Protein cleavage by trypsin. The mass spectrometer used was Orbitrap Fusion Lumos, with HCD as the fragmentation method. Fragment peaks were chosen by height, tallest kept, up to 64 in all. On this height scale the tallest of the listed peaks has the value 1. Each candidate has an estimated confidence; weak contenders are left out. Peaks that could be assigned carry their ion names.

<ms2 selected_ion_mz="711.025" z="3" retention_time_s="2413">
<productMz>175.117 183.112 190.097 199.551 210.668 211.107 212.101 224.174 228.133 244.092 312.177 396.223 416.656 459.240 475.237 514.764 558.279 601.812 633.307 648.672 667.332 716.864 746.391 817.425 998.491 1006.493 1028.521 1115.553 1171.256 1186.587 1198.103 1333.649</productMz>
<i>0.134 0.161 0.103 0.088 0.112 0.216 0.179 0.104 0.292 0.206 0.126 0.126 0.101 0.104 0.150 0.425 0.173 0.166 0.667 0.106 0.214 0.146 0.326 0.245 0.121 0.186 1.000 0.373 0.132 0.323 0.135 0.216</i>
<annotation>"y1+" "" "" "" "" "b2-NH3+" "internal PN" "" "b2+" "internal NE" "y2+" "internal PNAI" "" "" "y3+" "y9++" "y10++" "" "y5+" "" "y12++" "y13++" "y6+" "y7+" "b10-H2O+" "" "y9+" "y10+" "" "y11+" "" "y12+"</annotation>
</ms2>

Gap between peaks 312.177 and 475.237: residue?
The difference is 163.060, which corresponds to tyrosine (Y), residue mass 163.063.

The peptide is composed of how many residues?
Number of residues: 20.

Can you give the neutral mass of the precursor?
Computed: 2130.053 Da. Method: (m/z − 1.00728) × 3.

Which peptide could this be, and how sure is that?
{"LNEGGEVVFASPNAISAYHR": "confident"}

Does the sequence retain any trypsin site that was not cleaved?
None were missed.

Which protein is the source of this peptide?
Sensor histidine kinase PdtaS (pdtaS, A0QTP6), residues 183 to 202.